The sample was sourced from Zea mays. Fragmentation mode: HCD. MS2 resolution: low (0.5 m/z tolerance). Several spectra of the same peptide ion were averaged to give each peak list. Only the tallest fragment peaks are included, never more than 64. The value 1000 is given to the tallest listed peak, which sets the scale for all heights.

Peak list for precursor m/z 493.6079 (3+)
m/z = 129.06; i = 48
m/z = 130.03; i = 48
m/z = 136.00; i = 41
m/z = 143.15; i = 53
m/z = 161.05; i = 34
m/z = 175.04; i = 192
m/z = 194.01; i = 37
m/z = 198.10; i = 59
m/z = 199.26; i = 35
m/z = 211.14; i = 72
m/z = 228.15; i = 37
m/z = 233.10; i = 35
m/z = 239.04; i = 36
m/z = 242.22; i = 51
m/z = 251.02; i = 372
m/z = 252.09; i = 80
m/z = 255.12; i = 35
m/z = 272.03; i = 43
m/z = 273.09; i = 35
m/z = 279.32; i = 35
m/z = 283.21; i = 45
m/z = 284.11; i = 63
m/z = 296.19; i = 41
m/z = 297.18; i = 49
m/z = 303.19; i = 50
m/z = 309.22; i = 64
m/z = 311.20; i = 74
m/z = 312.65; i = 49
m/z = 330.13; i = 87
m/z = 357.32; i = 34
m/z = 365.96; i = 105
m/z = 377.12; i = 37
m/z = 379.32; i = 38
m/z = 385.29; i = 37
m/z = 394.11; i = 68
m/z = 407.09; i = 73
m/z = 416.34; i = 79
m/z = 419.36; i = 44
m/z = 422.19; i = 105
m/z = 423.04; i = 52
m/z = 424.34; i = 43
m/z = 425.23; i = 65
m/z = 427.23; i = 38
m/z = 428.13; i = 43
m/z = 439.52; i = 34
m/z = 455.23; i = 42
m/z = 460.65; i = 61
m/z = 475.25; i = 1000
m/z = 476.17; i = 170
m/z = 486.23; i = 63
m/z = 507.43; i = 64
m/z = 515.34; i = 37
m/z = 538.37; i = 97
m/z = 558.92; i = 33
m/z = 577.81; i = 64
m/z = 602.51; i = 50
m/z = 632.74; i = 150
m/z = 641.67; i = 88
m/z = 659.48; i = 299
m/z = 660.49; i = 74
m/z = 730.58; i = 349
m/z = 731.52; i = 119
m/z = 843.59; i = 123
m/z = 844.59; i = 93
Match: VQS(ph)AGLLAGSVLKR (prob. 0.99)
Modifications: phosphorylation on S3 | Chemical formula: C61H112N19O21P | Calculated monoisotopic mass: 1477.8018 Da | Matched intensity: 38% | Bond coverage: 10 of 13
Matched peaks: 730.58 [y7+], 659.48 [y6+], 175.04 [y1+], 843.59 [y8+], 731.52 [y7+ M+1], 365.96 [y7++], 422.19 [y8++], 538.37 [b6-H3PO4+], 641.67 [y13-H3PO4++], 330.13 [y6++], 416.34 [y3+], 660.49 [y6+ M+1], 211.14 [b2-NH3+], 425.23 [b5-H3PO4+], 507.43 [y10++], 303.19 [y2+], 602.51 [y5+], 297.18 [b3-H3PO4+], 515.34 [y4+], 377.12 [b3-H2O+], 228.15 [b2+]